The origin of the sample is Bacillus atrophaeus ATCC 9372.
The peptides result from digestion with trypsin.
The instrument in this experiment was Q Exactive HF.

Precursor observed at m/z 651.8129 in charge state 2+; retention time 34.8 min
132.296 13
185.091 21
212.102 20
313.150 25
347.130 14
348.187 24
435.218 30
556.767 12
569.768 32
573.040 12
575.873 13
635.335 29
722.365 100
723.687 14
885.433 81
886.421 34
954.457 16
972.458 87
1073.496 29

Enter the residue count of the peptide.
14 residues in total.

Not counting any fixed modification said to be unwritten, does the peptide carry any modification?
No reportable modification.

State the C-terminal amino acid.
K, lysine.

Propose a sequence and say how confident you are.
  AGTTSYSSLSGGSK - 99%

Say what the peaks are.
m/z 348.187: y4
m/z 435.218: y5
m/z 635.335: y7
m/z 722.365: y8
m/z 885.433: y9
m/z 972.458: y10
m/z 954.457: y10-H2O
m/z 212.102: b3-H2O
m/z 313.150: b4-H2O

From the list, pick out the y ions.
y4, y5, y7, y8, y9 and y10.

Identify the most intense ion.
For m/z 722.365, the assignment is y8: the last 8 residues (SSLSGGSK), charge 1+.

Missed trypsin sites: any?
Zero.